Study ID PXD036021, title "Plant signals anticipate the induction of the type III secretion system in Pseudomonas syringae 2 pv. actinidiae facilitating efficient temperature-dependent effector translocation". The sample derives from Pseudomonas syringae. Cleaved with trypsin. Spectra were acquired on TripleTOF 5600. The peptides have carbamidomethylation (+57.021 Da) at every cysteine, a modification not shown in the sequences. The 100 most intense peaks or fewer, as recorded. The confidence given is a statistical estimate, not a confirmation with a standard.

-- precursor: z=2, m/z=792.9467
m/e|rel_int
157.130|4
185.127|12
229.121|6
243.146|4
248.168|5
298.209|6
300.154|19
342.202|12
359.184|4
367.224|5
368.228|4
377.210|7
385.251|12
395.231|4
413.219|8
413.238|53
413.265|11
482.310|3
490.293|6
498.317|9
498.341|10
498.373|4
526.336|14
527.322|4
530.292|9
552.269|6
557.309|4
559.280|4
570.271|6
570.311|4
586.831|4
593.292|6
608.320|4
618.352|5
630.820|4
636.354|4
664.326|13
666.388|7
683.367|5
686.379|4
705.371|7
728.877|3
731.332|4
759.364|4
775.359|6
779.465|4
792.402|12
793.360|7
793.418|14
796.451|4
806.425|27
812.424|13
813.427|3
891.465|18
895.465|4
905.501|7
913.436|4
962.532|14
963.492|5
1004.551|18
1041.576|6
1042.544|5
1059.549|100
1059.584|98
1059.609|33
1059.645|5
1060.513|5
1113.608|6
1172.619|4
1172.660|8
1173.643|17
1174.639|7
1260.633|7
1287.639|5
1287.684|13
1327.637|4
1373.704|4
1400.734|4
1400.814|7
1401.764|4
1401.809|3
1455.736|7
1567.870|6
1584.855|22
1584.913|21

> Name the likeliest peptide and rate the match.
IALDLPGVTSQLETK
Estimated probability: 0.99

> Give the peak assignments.
1059.584: y10
413.238: b4
806.425: y7
300.154: internal ALD
962.532: y9
526.336: b5
1287.684: y12
342.202: internal LDL
185.127: b2
530.292: y10^2+
1172.660: y11
905.501: y8
377.210: y3
705.371: y6
490.293: y4
298.209: b3
1041.576: y10-H2O
1042.544: y10-NH3
618.352: y5
779.465: b8
586.831: y11^2+
395.231: b4-H2O
Further peaks fit a co-eluting peptide: IKGDDTAIGFNAGILVQATDTTR, 3+, precursor 793.09. Ions: y5 593.292, y6 664.326, b13 1260.633, b14 1373.704